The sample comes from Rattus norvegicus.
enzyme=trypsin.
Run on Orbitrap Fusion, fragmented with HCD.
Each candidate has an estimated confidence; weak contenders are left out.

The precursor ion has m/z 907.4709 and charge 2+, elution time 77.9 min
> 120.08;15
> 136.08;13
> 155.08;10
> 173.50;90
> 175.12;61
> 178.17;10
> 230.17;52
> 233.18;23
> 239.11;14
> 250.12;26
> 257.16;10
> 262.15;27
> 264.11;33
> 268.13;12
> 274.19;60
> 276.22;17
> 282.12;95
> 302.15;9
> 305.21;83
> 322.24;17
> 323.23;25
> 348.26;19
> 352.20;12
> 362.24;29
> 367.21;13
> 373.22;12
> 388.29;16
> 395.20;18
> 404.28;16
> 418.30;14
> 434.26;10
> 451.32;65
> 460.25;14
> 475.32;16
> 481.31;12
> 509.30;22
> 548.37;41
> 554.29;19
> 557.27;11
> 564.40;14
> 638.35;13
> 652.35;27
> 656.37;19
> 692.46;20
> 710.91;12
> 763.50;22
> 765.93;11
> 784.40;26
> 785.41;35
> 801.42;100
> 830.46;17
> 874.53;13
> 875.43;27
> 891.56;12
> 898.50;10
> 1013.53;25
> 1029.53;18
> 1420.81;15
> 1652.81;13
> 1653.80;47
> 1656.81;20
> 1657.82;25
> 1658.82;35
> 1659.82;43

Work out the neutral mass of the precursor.
The expression (m/z − 1.00728) × 2 evaluates to 1812.927 Da.

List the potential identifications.
- [+304.2071]-GFFEIDQVNGEVR	99%

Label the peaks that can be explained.
imm. F: 120.08
y1: 175.12
y2-NH3: 257.16
y2: 274.19
cleaved tag: 305.21
b1: 362.24
y4: 460.25
a2: 481.31
b2: 509.30
y5-NH3: 557.27
b3: 656.37
y7-NH3: 784.40
b4: 785.41
y7: 801.42
b5: 898.50
b6: 1013.53
y9: 1029.53

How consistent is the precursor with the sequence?
Expected m/z 907.4738; deviation -3.2 ppm.

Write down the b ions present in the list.
b1, b2, b3, b4, b5 and b6.

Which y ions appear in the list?
y1, y2, y4, y7 and y9.

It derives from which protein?
Protocadherin-19 (Pcdh19, A0A0G2K8I5), residues 613 to 625.